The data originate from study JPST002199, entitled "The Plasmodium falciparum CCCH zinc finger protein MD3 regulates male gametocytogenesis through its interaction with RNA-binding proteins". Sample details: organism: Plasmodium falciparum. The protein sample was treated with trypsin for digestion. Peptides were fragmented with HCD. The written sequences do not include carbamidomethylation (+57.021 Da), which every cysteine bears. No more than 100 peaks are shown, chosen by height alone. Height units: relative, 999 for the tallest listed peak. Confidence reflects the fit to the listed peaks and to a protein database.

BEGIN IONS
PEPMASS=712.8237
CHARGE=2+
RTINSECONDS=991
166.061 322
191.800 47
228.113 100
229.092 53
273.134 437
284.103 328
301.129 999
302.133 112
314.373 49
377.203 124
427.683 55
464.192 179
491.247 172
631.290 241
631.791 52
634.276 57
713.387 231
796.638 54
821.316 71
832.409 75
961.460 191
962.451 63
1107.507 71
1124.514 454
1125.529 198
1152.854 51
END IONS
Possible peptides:
* YHYENNINTEK (confidence 99%)
Theoretical neutral mass: 1423.6368 Da; Error: -2.8 ppm; Cleavages seen: 7 of 10; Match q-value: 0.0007; Neutral mass: 1423.633 Da; Order not fixed by the main ion series: T9-K11
Peak identities:
377.20: y3
491.25: y4
832.41: y7
961.46: y8
1124.51: y9
631.29: y10(2+)
301.13: b2
464.19: b3
821.32: b6
1107.51: y9-17
273.13: a2
229.09: int NN
302.13: b2 13C
631.79: y10(2+) 13C